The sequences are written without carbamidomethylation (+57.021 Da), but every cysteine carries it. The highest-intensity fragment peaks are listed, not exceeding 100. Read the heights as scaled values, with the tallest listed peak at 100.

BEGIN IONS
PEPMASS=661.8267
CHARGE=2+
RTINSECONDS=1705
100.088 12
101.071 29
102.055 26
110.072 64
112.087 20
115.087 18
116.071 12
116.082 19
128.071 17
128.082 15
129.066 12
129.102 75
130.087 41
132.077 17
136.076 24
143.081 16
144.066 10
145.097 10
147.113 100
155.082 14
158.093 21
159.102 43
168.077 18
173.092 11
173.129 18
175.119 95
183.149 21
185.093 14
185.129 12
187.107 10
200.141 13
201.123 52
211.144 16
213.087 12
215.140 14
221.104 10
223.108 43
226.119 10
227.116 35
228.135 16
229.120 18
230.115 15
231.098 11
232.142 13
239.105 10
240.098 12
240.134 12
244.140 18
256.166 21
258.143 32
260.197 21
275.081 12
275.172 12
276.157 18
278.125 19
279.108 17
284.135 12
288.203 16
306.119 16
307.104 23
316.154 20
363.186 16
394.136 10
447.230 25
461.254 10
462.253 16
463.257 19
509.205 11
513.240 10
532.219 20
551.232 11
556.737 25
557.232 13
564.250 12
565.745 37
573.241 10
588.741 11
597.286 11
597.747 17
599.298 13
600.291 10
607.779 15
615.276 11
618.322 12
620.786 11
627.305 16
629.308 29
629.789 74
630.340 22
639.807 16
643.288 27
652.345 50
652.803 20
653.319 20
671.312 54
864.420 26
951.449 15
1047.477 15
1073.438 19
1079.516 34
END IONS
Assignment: SRGASPDFTQTR (near certain, 99%)
PTMs: none
Molecular formula: C54H87N19O20
Bond coverage: 7 of 11
Protein match: DUF1525 domain-containing protein (d1054.10, Q18943)
Protein positions: 107-118
Organism: Caenorhabditis elegans
Observed mass: 1321.639 Da
Peaks accounted for:
101.071  imm(Q)
112.087  imm(R-NH3)
158.093  y1-NH3
175.119  y1
227.116  b2-NH3
244.140  b2
284.135  b3-NH3
618.322  y11(2+)
652.345  y5
653.319  prec-NH3(2+)
671.312  b7
864.420  y7
951.449  y8
1047.477  b10
1079.516  y10

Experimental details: The study covers Caenorhabditis elegans and Homo sapiens. Cleavage enzyme: trypsin. Setup: Q Exactive HF, HCD.